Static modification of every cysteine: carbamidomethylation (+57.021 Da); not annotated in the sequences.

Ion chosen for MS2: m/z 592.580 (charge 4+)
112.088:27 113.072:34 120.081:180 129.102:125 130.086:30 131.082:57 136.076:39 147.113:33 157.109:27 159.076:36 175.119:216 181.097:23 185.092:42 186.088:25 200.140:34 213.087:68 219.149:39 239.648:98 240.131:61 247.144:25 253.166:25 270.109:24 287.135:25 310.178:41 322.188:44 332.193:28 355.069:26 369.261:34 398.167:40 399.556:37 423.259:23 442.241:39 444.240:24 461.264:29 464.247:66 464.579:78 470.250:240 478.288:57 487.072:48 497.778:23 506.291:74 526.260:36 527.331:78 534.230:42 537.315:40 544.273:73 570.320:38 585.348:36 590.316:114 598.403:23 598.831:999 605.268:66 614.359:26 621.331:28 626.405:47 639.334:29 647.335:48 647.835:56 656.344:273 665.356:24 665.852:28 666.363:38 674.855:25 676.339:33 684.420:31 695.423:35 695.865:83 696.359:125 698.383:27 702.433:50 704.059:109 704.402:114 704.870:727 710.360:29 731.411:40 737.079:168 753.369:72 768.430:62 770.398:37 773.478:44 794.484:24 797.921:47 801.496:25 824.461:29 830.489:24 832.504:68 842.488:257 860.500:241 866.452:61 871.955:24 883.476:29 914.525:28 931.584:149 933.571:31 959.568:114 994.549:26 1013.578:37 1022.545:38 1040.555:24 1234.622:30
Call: GTVIRVFSVPDGQKLYEFRR
Posterior probability: 0.99
Other contenders: none
Theoretical neutral mass: 2366.2859 Da; Explained intensity: 71%; Backbone bonds with an ion: 16 of 19; Protein's organism: Homo sapiens; Stretches of unproven order: G1-T2, Y16-E17, F18-R19
Fragment ions:
| m/z | ion |
|---|---|
| 112.088 | Imm-R-NH3 |
| 120.081 | Imm-F |
| 131.082 | a2 |
| 136.076 | Imm-Y |
| 157.109 | y1-H2O |
| 159.076 | b2 |
| 175.119 | y1 |
| 185.092 | int(PD-CO) |
| 186.088 | int(GQ) |
| 213.087 | int(PD) |
| 219.149 | int(VF-CO) |
| 239.648 | y3 2+ |
| 240.131 | b3-H2O |
| 247.144 | int(VF) |
| 270.109 | int(PDG) |
| 369.261 | int(VIR) |
| 398.167 | int(PDGQ) |
| 399.556 | y9 3+ |
| 442.241 | y6 2+ |
| 461.264 | y3-NH3 |
| 470.250 | y11 3+ |
| 478.288 | y3 |
| 497.778 | y7-NH3 2+ |
| 506.291 | y7 2+ |
| 526.260 | int(PDGQK) |
| 527.331 | b5 |
| 570.320 | y8 2+ |
| 598.403 | a6 |
| 598.831 | y9 2+ |
| 626.405 | b6 |
| 647.335 | y10-H2O 2+ |
| 647.835 | y10-NH3 2+ |
| 656.344 | y10 2+ |
| 666.363 | y16 3+ |
| 695.865 | y11-H2O 2+ |
| 696.359 | y11-NH3 2+ |
| 704.059 | y17 3+ |
| 704.870 | y11 2+ |
| 737.079 | y18 3+ |
| 753.369 | y5-NH3 |
| 770.398 | y5 |
| 797.921 | y13 2+ |
| 832.504 | a8 |
| 842.488 | b8-H2O |
| 860.500 | b8 |
| 866.452 | y6-NH3 |
| 883.476 | y6 |
| 959.568 | b9 |
| 994.549 | y7-NH3 |

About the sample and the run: Sampled organism(s): Homo sapiens. The peptides result from digestion with trypsin. The method of fragmentation was HCD.